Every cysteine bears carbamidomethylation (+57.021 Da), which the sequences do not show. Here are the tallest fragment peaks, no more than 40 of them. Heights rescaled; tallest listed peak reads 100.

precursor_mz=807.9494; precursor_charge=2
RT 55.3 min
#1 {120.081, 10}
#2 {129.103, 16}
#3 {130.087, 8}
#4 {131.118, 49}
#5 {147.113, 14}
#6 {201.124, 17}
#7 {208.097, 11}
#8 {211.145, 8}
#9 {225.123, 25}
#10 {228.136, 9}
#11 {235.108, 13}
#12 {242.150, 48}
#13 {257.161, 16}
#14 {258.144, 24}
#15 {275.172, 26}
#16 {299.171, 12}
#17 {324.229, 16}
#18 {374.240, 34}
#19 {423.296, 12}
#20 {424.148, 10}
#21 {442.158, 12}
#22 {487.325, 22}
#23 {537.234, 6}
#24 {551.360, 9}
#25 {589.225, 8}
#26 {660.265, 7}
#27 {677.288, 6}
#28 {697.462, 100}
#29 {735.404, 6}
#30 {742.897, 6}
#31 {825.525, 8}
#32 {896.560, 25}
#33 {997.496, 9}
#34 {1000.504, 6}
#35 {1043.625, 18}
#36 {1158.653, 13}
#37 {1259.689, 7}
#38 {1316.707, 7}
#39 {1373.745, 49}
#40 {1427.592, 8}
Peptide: LQGGTDFAQPLLVQK, probability 0.99
Formula: C73H119N19O22
Theoretical neutral mass: 1613.8777 Da
Matched intensity: 74%
Bond coverage: 11 of 14
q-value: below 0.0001
Order taken from the database: L1-Q2, G4-T5, P10-L11
Peaks accounted for: {"120.081": "immonium F", "129.103": "y1-H2O", "130.087": "y1-NH3", "147.113": "y1", "211.145": "int(PL)", "225.123": "b2-NH3", "228.136": "int(VQ)", "242.150": "b2", "257.161": "y2-H2O", "258.144": "y2-NH3", "275.172": "y2", "299.171": "b3", "324.229": "int(PLL)", "374.240": "y3", "423.296": "int(PLLV)", "487.325": "y4", "551.360": "int(PLLVQ)", "697.462": "y6", "742.897": "y14-NH3^2", "825.525": "y7", "896.560": "y8", "1043.625": "y9", "1158.653": "y10", "1373.745": "y13"}

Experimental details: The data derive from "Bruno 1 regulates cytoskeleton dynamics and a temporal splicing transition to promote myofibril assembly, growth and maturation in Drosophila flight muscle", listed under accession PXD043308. Sample organism: Drosophila melanogaster. Experimental condition: material: flight muscle. The proteins underwent trypsin digestion. The measurements used Q Exactive HF as the mass spectrometer and HCD for fragmentation.